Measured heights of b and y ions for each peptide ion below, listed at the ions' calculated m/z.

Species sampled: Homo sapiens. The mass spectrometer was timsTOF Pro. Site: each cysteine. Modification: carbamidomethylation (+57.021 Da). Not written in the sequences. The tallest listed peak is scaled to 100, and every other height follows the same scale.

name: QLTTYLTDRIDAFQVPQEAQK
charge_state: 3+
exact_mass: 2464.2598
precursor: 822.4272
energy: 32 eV
mass_to_charge: [242.150, 464.248, 537.783, 607.309, 700.362, 765.407, 799.431, 833.925, 873.444, 883.460, 929.987, 1011.518, 1062.042, 1074.558, 1112.566]
int: [95, 100, 47, 46, 44, 100, 48, 97, 42, 95, 44, 84, 49, 13, 73]
label: ["b2", "y8++", "y9++", "b5", "y6", "y13++", "y7", "b14++", "y15++", "b15++", "y16++", "y17++", "y18++", "y9", "y19++"]

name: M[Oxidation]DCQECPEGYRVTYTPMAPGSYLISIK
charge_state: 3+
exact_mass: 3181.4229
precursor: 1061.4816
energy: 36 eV
mass_to_charge: [460.313, 489.287, 524.805, 551.159, 638.852, 680.201, 689.376, 736.460, 771.294, 821.818, 840.232, 903.350, 949.016, 953.874, 977.567, 1030.548, 1059.059, 1103.439, 1172.106, 1276.697, 1286.412, 1316.643, 1377.745]
int: [35, 39, 48, 23, 82, 59, 64, 44, 40, 88, 51, 61, 46, 40, 100, 5, 32, 39, 24, 27, 29, 28, 25]
label: ["y4", "y9++", "y10++", "b4", "y12++", "b5", "y13++", "y6", "b12++", "b13++", "b6", "b14++", "y17++", "b15++", "y9", "y18++", "y19++", "b18++", "y21++", "y12", "b10", "y23++", "y13"]

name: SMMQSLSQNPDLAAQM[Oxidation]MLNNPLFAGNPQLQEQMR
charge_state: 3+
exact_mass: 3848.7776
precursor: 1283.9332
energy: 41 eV
mass_to_charge: [306.159, 678.295, 691.319, 1029.515, 1051.020, 1200.579, 1259.604, 1373.659]
int: [72, 80, 82, 69, 100, 69, 25, 35]
label: ["y2", "b6", "y5", "y8", "y18++", "y10", "y22++", "y24++"]

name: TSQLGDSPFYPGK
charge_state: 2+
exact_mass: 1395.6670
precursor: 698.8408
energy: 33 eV
mass_to_charge: [301.187, 430.230, 464.250, 708.372, 795.404, 967.452, 1080.536, 1096.495]
int: [100, 35, 39, 35, 15, 43, 74, 39]
label: ["y3", "b4", "y4", "y6", "y7", "y9", "y10", "b10"]

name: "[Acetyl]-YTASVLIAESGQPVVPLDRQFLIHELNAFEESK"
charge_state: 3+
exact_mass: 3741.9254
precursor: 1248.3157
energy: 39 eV
mass_to_charge: [715.370, 852.933, 861.472, 1077.546, 1084.073, 1134.568]
int: [64, 60, 100, 51, 55, 74]
label: ["y12++", "y14++", "b8", "b10", "b20++", "b11"]

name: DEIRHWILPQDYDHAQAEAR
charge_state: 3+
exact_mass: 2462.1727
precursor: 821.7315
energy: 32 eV
mass_to_charge: [246.156, 419.204, 514.262, 532.288, 574.294, 645.331, 651.321, 700.813, 782.390, 837.400, 841.402, 897.417, 909.932, 950.484, 1009.479, 1063.568, 1109.519, 1403.707]
int: [31, 52, 14, 73, 10, 20, 43, 100, 25, 12, 50, 22, 54, 22, 34, 11, 47, 28]
label: ["y2", "b6++", "b4", "b8++", "y5", "y6", "b5", "y12++", "y7", "b6", "b13++", "y8", "b14++", "b7", "b16++", "b8", "b18++", "b11"]

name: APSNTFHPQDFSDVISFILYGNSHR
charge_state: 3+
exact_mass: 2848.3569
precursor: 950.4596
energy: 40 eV
mass_to_charge: [513.253, 553.791, 733.338, 846.422, 852.400, 872.402, 1106.574, 1193.606, 1306.690, 1520.786]
int: [57, 100, 65, 41, 54, 97, 55, 84, 30, 32]
label: ["y4", "y9++", "y6", "y7", "b8", "b16++", "y9", "y10", "y11", "y13"]

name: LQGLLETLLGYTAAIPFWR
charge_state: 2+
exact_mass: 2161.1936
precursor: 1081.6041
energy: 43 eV
mass_to_charge: [242.150, 299.171, 361.198, 412.255, 508.267, 525.340, 605.319, 654.382, 718.404, 755.430, 789.441, 860.478, 868.514, 961.525, 981.598, 1038.619, 1124.589, 1181.610, 1201.683, 1294.694, 1444.805, 1508.826]
int: [38, 54, 29, 100, 33, 31, 75, 74, 44, 34, 61, 47, 63, 69, 43, 37, 38, 65, 53, 44, 5, 41]
label: ["b2", "b3", "y2", "b4", "y3", "b5", "y4", "b6", "y5", "b7", "y6", "y7", "b8", "y8", "b9", "b10", "y9", "y10", "b11", "y11", "b14", "y13"]

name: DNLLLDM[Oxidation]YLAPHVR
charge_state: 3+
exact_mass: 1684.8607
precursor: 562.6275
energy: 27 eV
mass_to_charge: [230.077, 343.161, 456.245, 501.763, 508.299, 559.277, 579.336, 615.819, 672.361, 692.420, 756.382, 855.484, 1117.546]
int: [100, 41, 34, 38, 40, 62, 59, 36, 30, 25, 40, 47, 34]
label: ["b2", "b3", "b4", "y8++", "y4", "y9++", "y5", "y10++", "y11++", "y6", "b13++", "y7", "y9"]

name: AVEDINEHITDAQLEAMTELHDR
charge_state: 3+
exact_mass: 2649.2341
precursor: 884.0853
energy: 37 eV
mass_to_charge: [290.146, 415.182, 427.205, 451.213, 486.732, 511.251, 528.266, 540.289, 551.253, 607.795, 654.807, 669.331, 707.343, 718.836, 764.857, 770.379, 771.352, 775.378, 839.900, 871.923, 875.418, 901.420, 908.411, 940.452, 940.938, 972.457, 1004.973, 1021.495, 1055.984, 1061.995, 1101.499, 1118.537, 1176.050, 1214.583, 1240.572]
int: [82, 42, 59, 68, 87, 65, 100, 41, 64, 71, 48, 65, 41, 54, 100, 48, 61, 41, 21, 99, 49, 60, 29, 87, 61, 32, 24, 39, 64, 44, 38, 35, 51, 41, 59]
label: ["y2", "b4", "y3", "y7++", "y8++", "b9++", "b5", "y4", "y9++", "y10++", "b12++", "y5", "y12++", "b13++", "y13++", "y6", "b7", "b14++", "b15++", "y15++", "b16++", "y7", "b8", "y16++", "b17++", "y8", "y17++", "b9", "b19++", "y18++", "y9", "y19++", "y20++", "y10", "y21++"]

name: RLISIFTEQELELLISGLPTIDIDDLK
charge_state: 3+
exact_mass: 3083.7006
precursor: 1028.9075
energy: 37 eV
mass_to_charge: [490.251, 515.277, 603.335, 665.872, 718.362, 730.461, 756.930, 786.935, 831.446, 831.509, 843.477, 900.019, 943.535, 1028.588, 1029.546, 1199.652, 1399.768]
int: [55, 78, 48, 88, 86, 80, 58, 100, 72, 35, 62, 86, 56, 91, 71, 19, 38]
label: ["y4", "y9++", "y5", "b11++", "y6", "b6", "y14++", "b13++", "y7", "b7", "b14++", "b15++", "b16++", "b18++", "y9", "y11", "y13"]